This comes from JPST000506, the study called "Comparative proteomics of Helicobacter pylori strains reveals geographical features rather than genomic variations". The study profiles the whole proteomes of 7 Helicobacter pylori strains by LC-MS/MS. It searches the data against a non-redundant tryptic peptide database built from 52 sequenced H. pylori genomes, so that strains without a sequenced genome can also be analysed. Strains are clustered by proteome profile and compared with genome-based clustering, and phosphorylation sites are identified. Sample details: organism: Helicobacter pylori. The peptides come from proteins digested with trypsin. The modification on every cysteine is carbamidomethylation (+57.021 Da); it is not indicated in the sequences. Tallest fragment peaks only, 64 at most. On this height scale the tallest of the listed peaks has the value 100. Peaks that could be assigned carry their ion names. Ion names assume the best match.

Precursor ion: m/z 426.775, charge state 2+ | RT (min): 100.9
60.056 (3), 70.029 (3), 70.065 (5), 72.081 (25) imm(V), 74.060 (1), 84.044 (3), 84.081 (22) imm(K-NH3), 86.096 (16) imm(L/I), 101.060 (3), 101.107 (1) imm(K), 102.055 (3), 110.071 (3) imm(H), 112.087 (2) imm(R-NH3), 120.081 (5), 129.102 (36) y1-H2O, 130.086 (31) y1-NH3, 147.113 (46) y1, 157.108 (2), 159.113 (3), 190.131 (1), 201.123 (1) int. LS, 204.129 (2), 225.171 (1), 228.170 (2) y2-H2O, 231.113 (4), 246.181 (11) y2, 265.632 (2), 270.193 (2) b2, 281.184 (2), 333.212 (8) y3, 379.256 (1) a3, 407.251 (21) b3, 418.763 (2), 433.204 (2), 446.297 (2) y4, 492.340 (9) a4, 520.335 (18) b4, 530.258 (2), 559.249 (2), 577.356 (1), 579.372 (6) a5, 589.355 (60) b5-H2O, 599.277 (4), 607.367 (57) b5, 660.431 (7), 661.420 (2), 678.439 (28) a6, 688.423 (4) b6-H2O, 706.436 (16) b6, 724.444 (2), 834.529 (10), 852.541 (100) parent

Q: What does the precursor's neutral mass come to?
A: The calculation (m/z − 1.00728) × 2 returns 851.535 Da.

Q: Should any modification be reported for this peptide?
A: No, there is none to report.

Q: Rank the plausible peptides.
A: RLHLSVK
Confidence in the match: secure, 99%